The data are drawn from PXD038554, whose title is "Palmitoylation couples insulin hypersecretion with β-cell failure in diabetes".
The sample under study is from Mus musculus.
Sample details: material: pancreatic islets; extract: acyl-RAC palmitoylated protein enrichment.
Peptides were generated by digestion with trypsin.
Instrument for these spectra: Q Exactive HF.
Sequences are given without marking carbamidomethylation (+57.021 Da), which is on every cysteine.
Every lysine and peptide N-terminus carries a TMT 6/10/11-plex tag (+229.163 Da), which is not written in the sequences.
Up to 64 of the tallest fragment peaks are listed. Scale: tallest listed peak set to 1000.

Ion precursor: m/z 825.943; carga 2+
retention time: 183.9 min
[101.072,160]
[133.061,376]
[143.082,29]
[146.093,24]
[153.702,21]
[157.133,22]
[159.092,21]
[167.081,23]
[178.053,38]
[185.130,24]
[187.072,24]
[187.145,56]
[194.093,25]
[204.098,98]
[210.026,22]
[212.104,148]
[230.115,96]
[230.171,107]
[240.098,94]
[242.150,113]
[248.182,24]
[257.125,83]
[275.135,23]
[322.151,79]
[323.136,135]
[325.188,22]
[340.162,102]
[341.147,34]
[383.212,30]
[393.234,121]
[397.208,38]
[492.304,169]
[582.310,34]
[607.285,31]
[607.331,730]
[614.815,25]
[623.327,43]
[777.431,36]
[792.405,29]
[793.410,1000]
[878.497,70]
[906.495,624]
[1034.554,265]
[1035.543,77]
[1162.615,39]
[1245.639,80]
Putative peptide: YVN[Deamidated]WIQQTIAAN - 99%
Formula: C73[13C]4H116N17[15N]O22; Calculated mass: 1649.8616 Da; Explained intensity: 81%; Observed mass: 1649.871 Da
Peak identities:
* 793.410 = b4
* 607.331 = b3
* 906.495 = b5
* 133.061 = y1
* 1034.554 = b6
* 492.304 = b2
* 101.072 = imm. Q
* 212.104 = internal-QT-H2O
* 393.234 = b1
* 242.150 = internal-IQ
* 230.171 = tag ion
* 204.098 = y2
* 230.115 = internal-QT
* 257.125 = y3-H2O
* 1245.639 = b8-H2O
* 878.497 = a5
* 1162.615 = b7
* 143.082 = internal-AA
* 185.130 = internal-IA
* 187.072 = y2-NH3
* 275.135 = y3
* 157.133 = internal-IA-CO
* 159.092 = imm. W